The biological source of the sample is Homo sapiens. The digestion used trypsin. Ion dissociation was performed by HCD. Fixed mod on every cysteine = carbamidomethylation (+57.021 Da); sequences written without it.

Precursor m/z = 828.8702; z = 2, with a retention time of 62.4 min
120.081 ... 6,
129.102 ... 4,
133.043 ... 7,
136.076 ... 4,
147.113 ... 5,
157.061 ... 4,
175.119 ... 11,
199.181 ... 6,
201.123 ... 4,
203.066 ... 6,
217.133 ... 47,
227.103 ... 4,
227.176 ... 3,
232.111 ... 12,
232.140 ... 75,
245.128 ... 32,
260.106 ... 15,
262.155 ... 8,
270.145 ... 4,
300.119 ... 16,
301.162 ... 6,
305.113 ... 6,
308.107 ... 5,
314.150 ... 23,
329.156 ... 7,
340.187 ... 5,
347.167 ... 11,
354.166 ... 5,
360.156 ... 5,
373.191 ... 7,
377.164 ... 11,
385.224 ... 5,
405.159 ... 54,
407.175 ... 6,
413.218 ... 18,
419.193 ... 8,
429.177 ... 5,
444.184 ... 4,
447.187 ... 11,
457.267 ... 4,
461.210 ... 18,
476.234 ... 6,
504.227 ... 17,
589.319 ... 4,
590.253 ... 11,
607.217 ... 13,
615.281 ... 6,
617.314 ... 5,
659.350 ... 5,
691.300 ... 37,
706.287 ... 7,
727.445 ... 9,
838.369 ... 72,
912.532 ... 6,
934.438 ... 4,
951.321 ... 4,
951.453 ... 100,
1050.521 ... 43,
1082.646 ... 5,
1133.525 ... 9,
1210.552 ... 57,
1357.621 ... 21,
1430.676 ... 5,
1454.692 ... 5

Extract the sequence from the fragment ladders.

From precursor m/z 828.8702 and charge 2+, the neutral mass comes to 1655.726 Da.

y ladder (C-terminus first), start = water + proton (19.018):
y1 175.119: +156.101 = R
y2 232.140: +57.021 = G
y3 347.167: +115.027 = tentatively D
y4 461.210: +114.043 = N
y5 590.253: +129.043 = E
y6 691.300: +101.047 = T
y7 838.369: +147.069 = F
y8 951.453: +113.084 = L/I
y9 1050.521: +99.068 = V
y10 1210.552: +160.031 = C(+57.02)
y11 1357.621: +147.069 = F
Delta mass, final y ion to intact peptide (MH+): 299.11 = a stretch of undetermined residues

b fragments, read from the N-terminus, starting with one proton (1.007):
b2 203.066: +202.059 = possibly A + M, or D + S (order not shown)
b3 300.119: +97.053 = P
b4 447.187: +147.068 = F
b5 607.217: +160.030 = C(+57.02)
b6 706.287: +99.070 = V

That gives [202.059]PFCVLFTEN[115.027]GR; these steps do not settle the rest. Mass does not tell L from I, so L stands for either.

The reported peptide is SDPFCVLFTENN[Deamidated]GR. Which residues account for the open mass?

The gap of 202.059 is SD, calculated 202.059.
The gap of 115.027 is N[Deamidated], calculated 115.027.
The whole peptide comes to 1655.725 Da, against 1655.726 measured.

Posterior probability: 0.99
Assigned peaks: Imm-F = 120.081; Imm-C(cam) = 133.043; y1 = 175.119; b2 = 203.066; PF-CO internal = 217.133; CV-CO internal = 232.111; y2 = 232.140; PF internal = 245.128; CV internal = 260.106; b3 = 300.119; FC internal = 308.107; y3-H2O = 329.156; y3 = 347.167; DPF internal = 360.156; CVL internal = 373.191; PFC internal = 405.159; FCV internal = 407.175; a4 = 419.193; b4-H2O = 429.177; y4-NH3 = 444.184; b4 = 447.187; y4 = 461.210; y8++ = 476.234; PFCV internal = 504.227; y5 = 590.253; b5 = 607.217; PFCVL internal = 617.314; y6 = 691.300; b6 = 706.287; y7 = 838.369; y8 = 951.453; y9 = 1050.521; y10 = 1210.552; y11 = 1357.621